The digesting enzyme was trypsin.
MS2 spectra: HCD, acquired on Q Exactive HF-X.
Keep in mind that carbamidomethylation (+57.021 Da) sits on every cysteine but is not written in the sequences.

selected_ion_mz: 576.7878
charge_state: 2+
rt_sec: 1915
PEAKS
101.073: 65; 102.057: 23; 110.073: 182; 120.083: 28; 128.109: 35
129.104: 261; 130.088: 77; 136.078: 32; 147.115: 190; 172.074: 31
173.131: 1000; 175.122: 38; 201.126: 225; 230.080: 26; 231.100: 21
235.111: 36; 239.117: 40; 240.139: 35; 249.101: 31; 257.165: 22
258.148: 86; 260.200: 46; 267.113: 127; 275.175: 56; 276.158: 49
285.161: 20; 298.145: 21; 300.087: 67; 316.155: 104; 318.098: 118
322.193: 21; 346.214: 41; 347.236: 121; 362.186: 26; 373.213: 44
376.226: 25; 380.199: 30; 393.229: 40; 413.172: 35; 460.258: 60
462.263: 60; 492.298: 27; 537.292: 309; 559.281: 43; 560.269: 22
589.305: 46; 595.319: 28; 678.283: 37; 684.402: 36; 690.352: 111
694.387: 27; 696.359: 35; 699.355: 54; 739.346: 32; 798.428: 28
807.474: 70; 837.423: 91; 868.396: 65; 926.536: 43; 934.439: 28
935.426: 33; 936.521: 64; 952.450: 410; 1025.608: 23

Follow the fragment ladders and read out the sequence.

The uncharged mass of the precursor at m/z 576.7878 (2+) is 1151.561 Da.

y fragments, read from the C-terminus, starting with one water and one proton (19.018):
y1 147.115: +128.097 = K
y2 275.175: +128.060 = Q
y3 346.214: +71.039 = A
y4 460.258: +114.044 = N
y5 589.305: +129.047 = E
y6 690.352: +101.047 = T
y7 837.423: +147.071 = F
y8 952.450: +115.027 = D
The whole peptide (MH+) lies 200.12 above the last y ion, matching a gap consistent with L/I + S, or T + V

The b series goes from the N-terminus, and its starting value is a proton (1.007):
b2 201.126: +200.119 = a gap consistent with L/I + S, or T + V
b3 316.155: +115.029 = D

Partial sequence: (200.119 Da)DFTENAQK.

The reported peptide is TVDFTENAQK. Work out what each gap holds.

200.119: TV, 200.116 by calculation
Whole peptide: calculated 1151.546 Da, measured 1151.561.

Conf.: firm
Ion assignments:
147.115 y1
275.175 y2
346.214 y3
460.258 y4
589.305 y5
690.352 y6
837.423 y7
952.450 y8
201.126 b2
316.155 b3
129.104 y1-H2O
130.088 y1-NH3
257.165 y2-H2O
258.148 y2-NH3
934.439 y8-H2O
935.426 y8-NH3
298.145 b3-H2O
173.131 a2
231.100 internal-TE
101.073 Q immonium
102.057 E immonium
120.083 F immonium
Probable second peptide in the scan: GGDGGDGM(+15.99)VAFR, charge 2, m/z 577.76; its peaks: y1 175.122, b3 230.080, y2 322.193, y3 393.229, y4 492.298, y6 696.359